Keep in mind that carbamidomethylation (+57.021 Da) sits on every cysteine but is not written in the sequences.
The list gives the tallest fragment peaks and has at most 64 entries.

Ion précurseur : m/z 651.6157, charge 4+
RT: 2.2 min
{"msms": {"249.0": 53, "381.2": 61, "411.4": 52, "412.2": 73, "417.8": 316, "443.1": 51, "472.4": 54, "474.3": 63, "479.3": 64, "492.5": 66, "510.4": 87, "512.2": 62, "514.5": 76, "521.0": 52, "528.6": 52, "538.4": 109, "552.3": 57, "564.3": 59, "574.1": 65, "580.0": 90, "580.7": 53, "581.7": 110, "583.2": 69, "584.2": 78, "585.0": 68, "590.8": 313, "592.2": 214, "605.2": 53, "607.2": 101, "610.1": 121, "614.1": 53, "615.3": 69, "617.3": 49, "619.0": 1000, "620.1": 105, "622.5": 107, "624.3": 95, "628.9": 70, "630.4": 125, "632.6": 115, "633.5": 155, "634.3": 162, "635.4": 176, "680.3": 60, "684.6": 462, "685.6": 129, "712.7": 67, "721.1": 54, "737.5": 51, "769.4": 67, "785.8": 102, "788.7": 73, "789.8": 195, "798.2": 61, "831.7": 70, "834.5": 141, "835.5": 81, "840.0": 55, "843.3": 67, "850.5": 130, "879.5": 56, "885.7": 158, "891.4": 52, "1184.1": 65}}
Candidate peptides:
1. ISPLVGYLLAGVLAGPFTPGFVADTK (0.90)
Elemental formula: C125H195N27O33
Monoisotopic mass: 2602.4411 Da
Precursor mass error: -2.8 ppm
Matched intensity: 39%
Cleavages seen: 8 of 25
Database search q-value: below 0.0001
Measured neutral mass: 2602.434 Da
Residues the ladder does not order: I1-L4, G6-L8, L9-A14, P16-T18, F21-K26
Assigned peaks:
411.4: b4
417.8: y8^2+
510.4: b5
590.8: y11^2+
619.0: y12^2+
680.3: y6
684.6: b14^2+
737.5: y7
834.5: y8
835.5: y8 isotope
843.3: b8
885.7: b18^2+

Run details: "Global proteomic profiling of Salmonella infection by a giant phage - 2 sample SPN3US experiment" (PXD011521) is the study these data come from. Proteolysis: trypsin. Source instrument: LTQ Orbitrap Velos. Fragments were measured at unit resolution, so match them within 0.5 m/z.